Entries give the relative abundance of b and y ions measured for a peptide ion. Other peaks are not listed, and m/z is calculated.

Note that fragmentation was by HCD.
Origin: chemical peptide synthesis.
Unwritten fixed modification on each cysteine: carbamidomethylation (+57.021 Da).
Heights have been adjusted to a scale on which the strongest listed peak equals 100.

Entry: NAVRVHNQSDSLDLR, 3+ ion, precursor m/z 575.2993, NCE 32
175.119 (22.6) = y1
186.087 (9.7) = b2
288.203 (100.0) = y2
339.196 (9.7) = b6 2+
396.217 (22.6) = b7 2+
403.230 (6.5) = y3
441.257 (9.7) = b4
460.246 (16.1) = b8 2+
503.762 (6.5) = b9 2+
524.257 (3.2) = y9 2+
540.325 (6.5) = b5
561.276 (16.1) = b10 2+
603.346 (19.4) = y5
604.792 (6.5) = b11 2+
677.384 (29.0) = b6
718.373 (16.1) = y6
718.847 (29.0) = b13 2+
720.371 (9.7) = y12 2+
769.905 (19.4) = y13 2+
791.427 (9.7) = b7
805.405 (45.2) = y7
919.486 (6.5) = b8
933.464 (6.5) = y8
1047.506 (6.5) = y9

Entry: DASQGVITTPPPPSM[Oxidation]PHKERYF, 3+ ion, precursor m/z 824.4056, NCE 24
187.071 (2.0) = b2
274.103 (1.0) = b3
402.162 (2.0) = b4
459.183 (6.0) = b5
558.252 (12.0) = b6
654.314 (2.0) = y10 2+
671.336 (6.0) = b7
702.840 (7.0) = y11 2+
751.366 (10.0) = y12 2+
772.384 (2.0) = b8
799.893 (100.0) = y13 2+
850.417 (15.0) = y14 2+
873.431 (3.0) = b9
900.941 (24.0) = y15 2+
957.483 (30.0) = y16 2+
1007.017 (3.0) = y17 2+
1035.527 (8.0) = y18 2+
1099.557 (1.0) = y19 2+

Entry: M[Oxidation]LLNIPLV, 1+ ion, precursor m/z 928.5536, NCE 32
231.170 (2.0) = y2
261.127 (65.0) = b2
328.223 (43.0) = y3
374.211 (66.0) = b3
441.307 (8.0) = y4
488.254 (100.0) = b4
601.338 (87.0) = b5
698.391 (3.0) = b6
811.475 (2.0) = b7

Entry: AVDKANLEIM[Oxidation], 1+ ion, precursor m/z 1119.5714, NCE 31
166.053 (9.0) = y1
171.113 (10.0) = b2
279.137 (29.0) = y2
286.140 (10.0) = b3
414.235 (27.0) = b4
485.272 (82.0) = b5
521.264 (11.0) = y4
599.315 (79.0) = b6
635.307 (8.0) = y5
712.399 (100.0) = b7
841.441 (88.0) = b8
949.466 (11.0) = y8
954.525 (80.0) = b9

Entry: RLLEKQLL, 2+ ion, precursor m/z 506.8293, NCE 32
132.102 (11.8) = y1
245.186 (32.3) = y2
270.192 (5.4) = b2
320.711 (4.3) = b5 2+
373.245 (2.1) = y3
383.277 (17.2) = b3
384.740 (66.7) = b6 2+
441.282 (82.8) = b7 2+
501.340 (3.2) = y4
512.319 (69.9) = b4
640.414 (100.0) = b5
768.473 (46.2) = b6
881.557 (3.2) = b7

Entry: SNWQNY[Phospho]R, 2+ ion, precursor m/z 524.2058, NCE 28
175.119 (14.0) = y1
202.082 (43.0) = b2
330.629 (2.0) = y4 2+
388.162 (17.0) = b3
418.149 (15.0) = y2
423.668 (57.0) = y5 2+
480.690 (5.0) = y6 2+
532.192 (99.0) = y3
660.250 (26.0) = y4
846.329 (100.0) = y5

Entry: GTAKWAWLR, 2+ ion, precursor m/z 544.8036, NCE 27
159.076 (4.0) = b2
175.119 (15.0) = y1
288.203 (3.0) = y2
358.208 (6.0) = b4
430.250 (21.0) = y6 2+
465.769 (20.0) = y7 2+
474.282 (11.0) = y3
516.293 (12.0) = y8 2+
544.288 (45.0) = b5
615.325 (6.0) = b6
731.399 (100.0) = y5
801.404 (4.0) = b7
859.494 (16.0) = y6
914.488 (6.0) = b8
930.531 (9.0) = y7

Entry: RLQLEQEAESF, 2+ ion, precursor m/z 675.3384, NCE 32
166.086 (91.0) = y1
253.118 (99.0) = y2
270.192 (7.0) = b2
320.692 (7.0) = b5 2+
382.161 (3.0) = y3
384.722 (10.0) = b6 2+
398.251 (23.0) = b3
449.243 (29.0) = b7 2+
484.762 (6.0) = b8 2+
511.335 (31.0) = b4
549.283 (2.0) = b9 2+
592.799 (1.0) = b10 2+
640.378 (64.0) = b5
768.436 (54.0) = b6
897.479 (100.0) = b7
968.516 (71.0) = b8
1097.559 (83.0) = b9
1184.591 (11.0) = b10

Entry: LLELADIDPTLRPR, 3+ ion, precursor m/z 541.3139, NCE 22
227.175 (26.4) = b2
356.218 (13.2) = b3
370.232 (11.3) = y6 2+
427.746 (3.8) = y7 2+
469.302 (3.8) = b4
484.288 (7.6) = y8 2+
540.339 (1.9) = b5
541.801 (24.5) = y9 2+
577.320 (41.5) = y10 2+
633.862 (34.0) = y11 2+
698.383 (100.0) = y12 2+

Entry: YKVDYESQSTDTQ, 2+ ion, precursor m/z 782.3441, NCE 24
147.076 (100.0) = y1
248.124 (84.6) = y2
292.166 (36.9) = b2
363.151 (15.4) = y3
391.234 (15.4) = b3
464.199 (13.8) = y4
506.261 (26.1) = b4
551.231 (29.2) = y5
601.272 (1.5) = b10 2+
658.786 (13.8) = b11 2+
669.324 (26.1) = b5
679.289 (12.3) = y6
700.812 (10.8) = y12 2+
709.310 (33.8) = b12 2+
766.321 (26.1) = y7
798.367 (52.3) = b6
885.399 (16.9) = b7
895.364 (10.8) = y8
1013.457 (46.1) = b8
1058.427 (6.2) = y9
1100.490 (24.6) = b9
1173.454 (3.1) = y10
1201.537 (24.6) = b10
1272.523 (9.2) = y11
1316.564 (60.0) = b11
1400.618 (12.3) = y12
1417.612 (47.7) = b12

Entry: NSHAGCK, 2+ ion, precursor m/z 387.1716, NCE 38
147.113 (59.0) = y1
202.082 (5.0) = b2
286.634 (56.0) = y5 2+
307.143 (46.0) = y2
330.150 (4.0) = y6 2+
339.141 (14.0) = b3
364.165 (71.0) = y3
410.178 (4.0) = b4
435.202 (100.0) = y4
467.200 (4.0) = b5
572.261 (19.0) = y5

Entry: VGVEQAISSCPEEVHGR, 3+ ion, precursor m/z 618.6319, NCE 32
157.097 (10.0) = b2
175.119 (3.0) = y1
232.140 (12.0) = y2
256.166 (9.0) = b3
369.199 (17.0) = y3
385.208 (6.0) = b4
412.206 (32.0) = y7 2+
468.268 (13.0) = y4
492.222 (16.0) = y8 2+
513.267 (3.0) = b5
535.738 (7.0) = y9 2+
579.254 (27.0) = y10 2+
584.304 (7.0) = b6
597.310 (18.0) = y5
635.796 (12.0) = y11 2+
671.314 (11.0) = y12 2+
697.388 (5.0) = b7
726.353 (21.0) = y6
735.344 (4.0) = y13 2+
799.865 (4.0) = y14 2+
823.406 (100.0) = y7
877.910 (3.0) = y16 2+
983.436 (13.0) = y8
1070.468 (19.0) = y9
1157.500 (41.0) = y10
1270.584 (10.0) = y11
1341.622 (5.0) = y12